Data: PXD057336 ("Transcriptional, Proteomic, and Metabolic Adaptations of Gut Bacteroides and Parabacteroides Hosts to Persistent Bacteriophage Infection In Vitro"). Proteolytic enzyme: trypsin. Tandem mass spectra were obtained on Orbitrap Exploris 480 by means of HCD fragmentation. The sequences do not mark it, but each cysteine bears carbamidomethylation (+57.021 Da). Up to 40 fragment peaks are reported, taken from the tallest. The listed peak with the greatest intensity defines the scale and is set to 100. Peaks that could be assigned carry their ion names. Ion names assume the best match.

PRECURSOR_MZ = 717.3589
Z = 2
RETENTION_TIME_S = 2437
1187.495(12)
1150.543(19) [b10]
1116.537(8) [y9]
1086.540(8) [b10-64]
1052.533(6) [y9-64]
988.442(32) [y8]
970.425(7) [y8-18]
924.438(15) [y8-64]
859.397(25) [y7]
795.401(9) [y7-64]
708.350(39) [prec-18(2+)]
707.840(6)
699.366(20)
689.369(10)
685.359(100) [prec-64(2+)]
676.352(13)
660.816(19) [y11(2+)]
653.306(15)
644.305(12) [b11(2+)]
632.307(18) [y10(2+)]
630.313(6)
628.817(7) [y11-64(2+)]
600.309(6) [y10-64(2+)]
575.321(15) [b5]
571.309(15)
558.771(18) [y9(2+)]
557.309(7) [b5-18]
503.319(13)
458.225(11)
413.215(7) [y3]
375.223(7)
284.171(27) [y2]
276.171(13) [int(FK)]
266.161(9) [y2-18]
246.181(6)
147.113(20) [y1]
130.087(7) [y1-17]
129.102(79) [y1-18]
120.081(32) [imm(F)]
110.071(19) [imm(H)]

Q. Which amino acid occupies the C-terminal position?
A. Lysine, written K.

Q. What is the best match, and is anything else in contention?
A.
- LGFKEGEM(+15.99)IEHK	firm

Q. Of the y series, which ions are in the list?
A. y1, y2, y3, y7, y8, y9, y10 and y11.

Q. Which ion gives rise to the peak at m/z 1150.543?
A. That peak, m/z 1150.543, is b10: the first 10 residues (LGFKEGEMIE), charge 1+.

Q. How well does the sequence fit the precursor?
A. The error is +0.8 ppm relative to the theoretical m/z of 717.3583.

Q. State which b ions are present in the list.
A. b5, b10 and b11.